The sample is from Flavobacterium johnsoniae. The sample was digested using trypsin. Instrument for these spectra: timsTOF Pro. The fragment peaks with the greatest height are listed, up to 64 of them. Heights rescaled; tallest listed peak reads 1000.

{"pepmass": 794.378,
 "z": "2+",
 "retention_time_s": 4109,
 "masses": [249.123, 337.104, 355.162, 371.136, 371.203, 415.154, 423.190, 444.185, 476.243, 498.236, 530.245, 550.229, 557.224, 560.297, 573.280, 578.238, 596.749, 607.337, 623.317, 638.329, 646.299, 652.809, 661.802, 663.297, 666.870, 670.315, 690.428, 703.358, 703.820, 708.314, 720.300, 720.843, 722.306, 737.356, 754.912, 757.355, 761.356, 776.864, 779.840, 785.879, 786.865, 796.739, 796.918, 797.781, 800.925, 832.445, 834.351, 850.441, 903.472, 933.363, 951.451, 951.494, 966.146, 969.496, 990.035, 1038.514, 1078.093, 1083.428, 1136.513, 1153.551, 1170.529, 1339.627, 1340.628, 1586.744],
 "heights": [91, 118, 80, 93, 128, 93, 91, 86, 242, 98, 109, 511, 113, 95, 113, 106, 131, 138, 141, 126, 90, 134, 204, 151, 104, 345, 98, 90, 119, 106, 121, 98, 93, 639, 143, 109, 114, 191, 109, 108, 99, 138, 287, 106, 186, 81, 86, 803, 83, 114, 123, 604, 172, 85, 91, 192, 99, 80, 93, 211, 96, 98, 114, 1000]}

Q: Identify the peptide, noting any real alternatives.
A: {"FTWDSTINFSQNK": 0.99}

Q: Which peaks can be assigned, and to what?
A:
  476.243 y(4)+
  623.317 y(5)+
  737.356 y(6)+
  850.441 y(7)+
  951.494 y(8)+
  1038.514 y(9)+
  1153.551 y(10)+
  1339.627 y(11)+
  670.315 y(11)++
  720.843 y(12)++
  249.123 b(2)+
  550.229 b(4)+
  371.203 y(3)-H2O+
  832.445 y(7)-H2O+
  1136.513 y(10)-NH3+
  661.802 y(11)-NH3++
  720.300 b(6)-H2O+
  1340.628 y(11)+ 13C

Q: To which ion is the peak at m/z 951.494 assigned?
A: m/z 951.494 is due to y(8)+, that is, the last 8 residues (TINFSQNK), charge 1+.

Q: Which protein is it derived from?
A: TonB-linked outer membrane protein, SusC/RagA family (SAMN05444388_10228, A0A1M5IBV6), residues 757 to 769.

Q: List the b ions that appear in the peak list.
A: b2 and b4.

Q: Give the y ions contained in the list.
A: y4, y5, y6, y7, y8, y9, y10, y11 and y12.